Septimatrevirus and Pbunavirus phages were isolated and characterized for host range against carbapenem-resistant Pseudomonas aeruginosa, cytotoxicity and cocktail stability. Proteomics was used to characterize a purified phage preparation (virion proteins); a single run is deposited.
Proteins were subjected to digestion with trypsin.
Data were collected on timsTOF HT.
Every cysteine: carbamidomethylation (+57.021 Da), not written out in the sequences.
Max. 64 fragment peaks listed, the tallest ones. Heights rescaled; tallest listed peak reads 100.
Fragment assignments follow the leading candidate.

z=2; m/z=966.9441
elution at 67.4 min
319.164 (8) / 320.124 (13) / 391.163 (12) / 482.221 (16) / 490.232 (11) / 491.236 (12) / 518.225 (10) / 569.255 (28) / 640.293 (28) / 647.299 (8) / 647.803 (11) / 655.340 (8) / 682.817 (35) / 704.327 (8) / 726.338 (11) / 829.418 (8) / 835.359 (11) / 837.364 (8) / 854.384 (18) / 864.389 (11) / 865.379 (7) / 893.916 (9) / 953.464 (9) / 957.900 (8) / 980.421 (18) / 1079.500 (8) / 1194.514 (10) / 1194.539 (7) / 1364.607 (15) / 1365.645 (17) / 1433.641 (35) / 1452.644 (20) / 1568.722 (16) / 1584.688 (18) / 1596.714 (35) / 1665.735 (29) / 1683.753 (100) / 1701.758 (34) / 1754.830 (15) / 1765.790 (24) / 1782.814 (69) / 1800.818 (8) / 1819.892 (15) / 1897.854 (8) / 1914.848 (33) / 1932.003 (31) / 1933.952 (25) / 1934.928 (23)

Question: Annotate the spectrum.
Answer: 1683.753: b15-H2O, 1782.814: b16-H2O, 1596.714: b14-H2O, 1433.641: b13-H2O, 682.817: b12++, 1701.758: b15, 640.293: y6, 569.255: y5, 854.384: y8, 980.421: b8, 482.221: y4, 1364.607: b12, 490.232: b4-H2O, 647.803: b11++ iso1, 726.338: b13++, 1194.514: b10, 953.464: y9, 1800.818: b16, 837.364: y8-NH3, 319.164: y3, 647.299: b11++, 1079.500: b9, 865.379: b7

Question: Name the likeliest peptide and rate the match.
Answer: KTDYDELDVDVASYSVN 0.99